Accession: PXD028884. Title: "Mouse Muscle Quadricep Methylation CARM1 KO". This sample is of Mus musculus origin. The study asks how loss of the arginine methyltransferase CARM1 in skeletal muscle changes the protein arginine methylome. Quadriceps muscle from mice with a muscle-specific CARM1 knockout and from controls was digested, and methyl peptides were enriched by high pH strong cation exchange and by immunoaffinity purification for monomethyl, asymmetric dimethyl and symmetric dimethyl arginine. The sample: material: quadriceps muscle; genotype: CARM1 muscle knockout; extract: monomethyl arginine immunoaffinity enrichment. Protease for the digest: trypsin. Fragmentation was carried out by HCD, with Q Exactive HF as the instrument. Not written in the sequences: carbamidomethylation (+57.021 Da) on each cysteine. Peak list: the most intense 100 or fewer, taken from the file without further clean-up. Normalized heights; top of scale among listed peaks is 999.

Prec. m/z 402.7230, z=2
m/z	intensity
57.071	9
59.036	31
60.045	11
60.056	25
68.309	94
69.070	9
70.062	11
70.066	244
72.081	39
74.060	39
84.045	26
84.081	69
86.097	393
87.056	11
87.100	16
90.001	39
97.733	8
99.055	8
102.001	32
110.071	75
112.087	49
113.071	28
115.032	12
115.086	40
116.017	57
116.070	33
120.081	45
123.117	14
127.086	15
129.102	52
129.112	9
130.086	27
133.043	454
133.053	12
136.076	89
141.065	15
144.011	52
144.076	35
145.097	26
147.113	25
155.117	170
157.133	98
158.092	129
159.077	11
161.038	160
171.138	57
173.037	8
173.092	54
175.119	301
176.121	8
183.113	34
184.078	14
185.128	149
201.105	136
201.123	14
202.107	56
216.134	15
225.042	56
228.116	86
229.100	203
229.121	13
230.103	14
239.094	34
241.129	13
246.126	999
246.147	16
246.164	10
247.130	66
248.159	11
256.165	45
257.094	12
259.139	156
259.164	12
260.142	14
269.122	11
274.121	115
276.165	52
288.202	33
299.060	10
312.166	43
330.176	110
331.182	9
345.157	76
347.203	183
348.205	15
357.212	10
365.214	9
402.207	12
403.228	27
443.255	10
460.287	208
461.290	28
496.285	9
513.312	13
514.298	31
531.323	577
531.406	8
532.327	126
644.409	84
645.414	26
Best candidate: CLALATR
Confidence in the match: confident
Modified residues: only the fixed ones
Calculated mass: 803.4324 Da
Precursor mass error: -1.1 ppm
Bond coverage: 6 of 6
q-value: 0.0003
Observed mass: 803.431 Da
Order not shown by the fragments: none
Fragment matches: 74.060 imm. T; 86.097 imm. L/I; 87.100 imm. L/I M+1; 112.087 imm. R-NH3; 129.112 imm. R; 133.043 a1; 145.097 int. AT-CO; 157.133 int. LA-CO; 158.092 y1-NH3; 173.092 int. AT; 175.119 y1; 176.121 y1 M+1; 185.128 int. LA; 246.126 a2; 247.130 a2 M+1; 256.165 int. ALA; 259.139 y2-NH3; 260.142 y2-NH3 M+1; 274.121 b2; 276.165 y2; 330.176 y3-NH3; 331.182 y3-NH3 M+1; 345.157 b3; 347.203 y3; 348.205 y3 M+1; 357.212 int. ALAT; 460.287 y4; 461.290 y4 M+1; 513.312 y5-H2O; 514.298 y5-NH3; 531.323 y5; 532.327 y5 M+1; 644.409 y6; 645.414 y6 M+1